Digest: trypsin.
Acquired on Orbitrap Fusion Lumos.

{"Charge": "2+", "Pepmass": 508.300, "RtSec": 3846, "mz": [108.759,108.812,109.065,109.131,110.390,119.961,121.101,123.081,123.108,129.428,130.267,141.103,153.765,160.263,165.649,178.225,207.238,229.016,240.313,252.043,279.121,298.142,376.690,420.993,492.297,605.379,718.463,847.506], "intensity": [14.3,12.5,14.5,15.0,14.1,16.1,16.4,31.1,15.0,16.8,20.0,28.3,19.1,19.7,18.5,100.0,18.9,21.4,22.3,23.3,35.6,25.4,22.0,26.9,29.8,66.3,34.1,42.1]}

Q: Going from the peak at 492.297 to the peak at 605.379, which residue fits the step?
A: Subtraction gives 113.082, which matches the residue mass of leucine or isoleucine (L/I) (113.084).

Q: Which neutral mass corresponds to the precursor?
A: 1014.585 Da, where the mass equals 2 times (m/z − 1.00728).

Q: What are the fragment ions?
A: 492.297 [y4+] | 605.379 [y5+ +I] | 718.463 [y6+ +I] | 847.506 [y7+ +E] | 298.142 [b3+ +APE] | 141.103 [a2+]

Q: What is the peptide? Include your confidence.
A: APEIILGFR - almost certain, 99%

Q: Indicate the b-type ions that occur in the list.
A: b3.

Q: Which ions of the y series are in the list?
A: y4, y5, y6 and y7.

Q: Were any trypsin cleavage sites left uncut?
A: No missed cleavages.

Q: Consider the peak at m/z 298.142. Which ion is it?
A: At m/z 298.142 the ion is b3+, which denotes the first 3 residues (APE), charge 1+.